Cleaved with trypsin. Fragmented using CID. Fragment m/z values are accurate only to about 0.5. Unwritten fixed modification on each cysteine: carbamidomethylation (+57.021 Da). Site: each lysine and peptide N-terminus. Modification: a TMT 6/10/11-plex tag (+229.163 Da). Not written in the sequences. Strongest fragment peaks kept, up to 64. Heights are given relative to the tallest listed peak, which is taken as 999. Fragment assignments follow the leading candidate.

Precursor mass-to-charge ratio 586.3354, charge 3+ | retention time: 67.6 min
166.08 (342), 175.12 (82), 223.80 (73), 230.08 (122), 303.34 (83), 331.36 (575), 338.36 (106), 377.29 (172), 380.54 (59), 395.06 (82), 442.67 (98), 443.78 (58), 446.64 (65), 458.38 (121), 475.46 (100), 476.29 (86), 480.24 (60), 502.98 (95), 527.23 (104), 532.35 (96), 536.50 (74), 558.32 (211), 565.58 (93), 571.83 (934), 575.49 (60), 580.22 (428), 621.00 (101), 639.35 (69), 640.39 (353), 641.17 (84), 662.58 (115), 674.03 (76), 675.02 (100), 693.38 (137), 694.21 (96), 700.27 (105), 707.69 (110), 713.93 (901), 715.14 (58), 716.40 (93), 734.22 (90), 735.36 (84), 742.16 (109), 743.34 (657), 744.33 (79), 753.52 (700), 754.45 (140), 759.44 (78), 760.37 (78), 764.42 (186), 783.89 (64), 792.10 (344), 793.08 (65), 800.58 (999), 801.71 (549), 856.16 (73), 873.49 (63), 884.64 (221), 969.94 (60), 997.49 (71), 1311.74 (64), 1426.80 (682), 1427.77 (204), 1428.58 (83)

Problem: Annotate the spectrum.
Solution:
175.12: y1 +R
223.80: y3^2+ +DR
575.49: y4 +E
760.37: y6 +GQ
873.49: y7 +L
502.98: y8^2+ +M
527.23: b3 +TPV
640.39: b4 +L
753.52: b5 +L
377.29: b5^2+
884.64: b6 +M
442.67: b6^2+
1311.74: b10
792.10: b12^2+ +DR
558.32: y4-NH3
743.34: y6-NH3
166.08: y2^2+ or b1^2+
331.36: y2 or b1
713.93: y12^2+ or b11^2+
1426.80: y12 or b11
580.22: prec-H2O^3+
744.33: y6-NH3 iso1
754.45: b5 iso1

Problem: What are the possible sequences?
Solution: TPVLLMLGQEDRR
Estimated confidence: very strong, 99%

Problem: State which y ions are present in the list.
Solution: y1, y3, y4, y6, y7 and y8.

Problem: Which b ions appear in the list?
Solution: b3, b4, b5, b6, b10 and b12.